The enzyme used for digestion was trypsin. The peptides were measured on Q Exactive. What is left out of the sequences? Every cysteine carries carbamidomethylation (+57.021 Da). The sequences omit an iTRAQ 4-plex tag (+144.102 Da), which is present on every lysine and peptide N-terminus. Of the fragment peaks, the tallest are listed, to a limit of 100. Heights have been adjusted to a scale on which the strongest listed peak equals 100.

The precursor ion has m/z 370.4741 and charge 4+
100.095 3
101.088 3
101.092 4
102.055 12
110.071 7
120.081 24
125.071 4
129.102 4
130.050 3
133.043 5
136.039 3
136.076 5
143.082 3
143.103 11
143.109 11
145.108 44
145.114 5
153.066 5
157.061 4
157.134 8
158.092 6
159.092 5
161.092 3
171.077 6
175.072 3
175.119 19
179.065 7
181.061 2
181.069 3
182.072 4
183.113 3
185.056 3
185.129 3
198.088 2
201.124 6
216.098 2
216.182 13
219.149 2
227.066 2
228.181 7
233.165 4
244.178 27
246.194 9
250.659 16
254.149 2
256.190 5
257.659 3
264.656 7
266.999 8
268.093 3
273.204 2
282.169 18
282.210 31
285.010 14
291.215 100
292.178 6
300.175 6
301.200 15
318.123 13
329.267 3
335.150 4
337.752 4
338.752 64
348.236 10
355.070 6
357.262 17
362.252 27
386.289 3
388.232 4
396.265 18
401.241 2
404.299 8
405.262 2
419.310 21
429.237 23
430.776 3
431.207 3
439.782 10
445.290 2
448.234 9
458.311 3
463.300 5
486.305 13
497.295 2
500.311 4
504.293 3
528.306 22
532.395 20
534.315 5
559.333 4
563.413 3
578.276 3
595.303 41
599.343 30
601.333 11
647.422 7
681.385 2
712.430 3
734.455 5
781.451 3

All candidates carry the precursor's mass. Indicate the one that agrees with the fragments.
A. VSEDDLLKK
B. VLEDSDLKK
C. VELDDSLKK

The peptide is VLEDSDLKK (B).

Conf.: very high
Peak labels:
- 291.215: y1
- 338.752: y3^2+
- 145.108: whole tag
- 282.210: y2^2+
- 244.178: b1
- 396.265: y4^2+
- 357.262: b2
- 486.305: b3
- 216.182: a1
- 102.055: imm(E)
- 601.333: b4
- 439.782: y5^2+
- 563.413: y2
- 458.311: a3
- 430.776: y5-H2O^2+
- 329.267: a2
- 273.204: y1-H2O
- 497.295: y6^2+